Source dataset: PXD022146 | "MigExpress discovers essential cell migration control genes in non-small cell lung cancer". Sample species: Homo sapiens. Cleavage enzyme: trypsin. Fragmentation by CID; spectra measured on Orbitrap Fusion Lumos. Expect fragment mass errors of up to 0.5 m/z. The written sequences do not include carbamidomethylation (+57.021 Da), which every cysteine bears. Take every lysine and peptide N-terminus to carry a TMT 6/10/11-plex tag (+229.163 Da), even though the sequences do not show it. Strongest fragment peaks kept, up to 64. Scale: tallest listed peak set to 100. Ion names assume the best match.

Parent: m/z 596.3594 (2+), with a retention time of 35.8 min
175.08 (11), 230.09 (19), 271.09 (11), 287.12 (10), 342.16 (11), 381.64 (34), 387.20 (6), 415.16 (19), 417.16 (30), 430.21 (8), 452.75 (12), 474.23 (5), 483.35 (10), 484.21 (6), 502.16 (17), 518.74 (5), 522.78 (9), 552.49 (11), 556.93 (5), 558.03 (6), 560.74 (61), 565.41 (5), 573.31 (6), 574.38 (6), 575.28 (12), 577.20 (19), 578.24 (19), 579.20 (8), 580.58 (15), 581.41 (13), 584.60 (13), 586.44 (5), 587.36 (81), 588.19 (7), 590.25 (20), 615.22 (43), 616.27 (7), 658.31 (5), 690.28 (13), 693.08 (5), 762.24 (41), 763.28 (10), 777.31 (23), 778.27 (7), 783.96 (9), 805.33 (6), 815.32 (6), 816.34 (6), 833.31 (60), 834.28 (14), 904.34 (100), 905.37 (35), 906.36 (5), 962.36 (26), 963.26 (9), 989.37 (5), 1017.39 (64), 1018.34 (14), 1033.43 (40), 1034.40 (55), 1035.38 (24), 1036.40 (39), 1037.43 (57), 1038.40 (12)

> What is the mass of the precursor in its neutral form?
1190.704 Da = 2 × (m/z − 1.00728).

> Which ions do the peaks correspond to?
[(175.08, "y1 +R"), (430.21, "y4 +AAL"), (577.20, "y5 +F"), (690.28, "y6 +L"), (777.31, "y7 +S"), (905.37, "y8 +Q"), (287.12, "b1 +G"), (415.16, "b2 +Q"), (502.16, "b3 +S"), (615.22, "b4 +L"), (762.24, "b5 +F"), (833.31, "b6 +A"), (904.34, "b7 +A"), (1017.39, "b8 +L"), (271.09, "y2-17"), (342.16, "y3-17"), (815.32, "b6-18"), (816.34, "b6-17"), (387.20, "a2"), (474.23, "a3"), (805.33, "a6"), (989.37, "a8"), (587.36, "precursor-18^2"), (616.27, "b4+i"), (763.28, "b5+i"), (778.27, "y7+i"), (834.28, "b6+i"), (906.36, "y8+i"), (1018.34, "b8+i")]

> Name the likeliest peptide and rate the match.
GQSLFAALR (prob. 0.99)

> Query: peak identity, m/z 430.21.
The annotation at m/z 430.21 is y4, which stands for the last 4 residues (AALR), charge 1+.

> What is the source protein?
FERM domain-containing protein 8 (FRMD8, Q9BZ67), residues 209 to 217.